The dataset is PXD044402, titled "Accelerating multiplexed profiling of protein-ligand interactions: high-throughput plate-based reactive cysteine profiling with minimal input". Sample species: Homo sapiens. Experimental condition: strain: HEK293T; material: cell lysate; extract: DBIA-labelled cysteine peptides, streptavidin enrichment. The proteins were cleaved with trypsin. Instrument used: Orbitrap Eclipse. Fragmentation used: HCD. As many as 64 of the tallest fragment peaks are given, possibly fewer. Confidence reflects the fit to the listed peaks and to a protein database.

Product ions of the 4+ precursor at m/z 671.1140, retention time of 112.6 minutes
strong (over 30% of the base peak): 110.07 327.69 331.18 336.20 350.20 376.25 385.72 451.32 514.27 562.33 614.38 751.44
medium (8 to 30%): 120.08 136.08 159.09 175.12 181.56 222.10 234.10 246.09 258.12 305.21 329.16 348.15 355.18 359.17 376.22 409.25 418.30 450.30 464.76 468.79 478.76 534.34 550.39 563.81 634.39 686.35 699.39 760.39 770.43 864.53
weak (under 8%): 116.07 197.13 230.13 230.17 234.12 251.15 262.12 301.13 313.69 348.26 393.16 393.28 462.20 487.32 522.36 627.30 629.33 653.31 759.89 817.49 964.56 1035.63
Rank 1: (tmtpro)-AWHAWAVMNFEAVLHYK(tmtpro)
Match probability: 99%
Could also be: none
PTMs: a TMTpro tag on the N-terminus and a TMTpro tag on K17
Formula: C116[13C]14H187N27[15N]4O28S
Matched intensity: 65%
Cleavages seen: 14 of 16
Source protein: Serine/threonine-protein kinase mTOR (MTOR, P42345)
Location: 1789-1805
Stretches of unproven order: E11-V13
Marked peaks:
451.32	y1 +K(tmtpro)
614.38	y2 +Y
751.44	y3 +H
376.22	y3++
251.15	y3+++
864.53	y4 +L
376.25	b1 +(tmtpro)-A
562.33	b2 +W
699.39	b3 +H
350.20	b3++
770.43	b4 +A
385.72	b4++
478.76	b5++ +W
514.27	b6++ +A
563.81	b7++ +V
629.33	b8++ +M
686.35	b9++ +N
759.89	b10++ +F
348.26	a1
534.34	a2
230.13	internal AW-CO
234.12	internal NF-CO
246.09	internal MN
258.12	internal AW
262.12	internal NF
301.13	internal HY
329.16	internal AWA
348.15	internal FEA
393.16	internal MNF
462.20	internal NFEA
110.07	H immonium
120.08	F immonium
136.08	Y immonium
159.09	W immonium
305.21	cleaved tag
760.39	b10++ isotope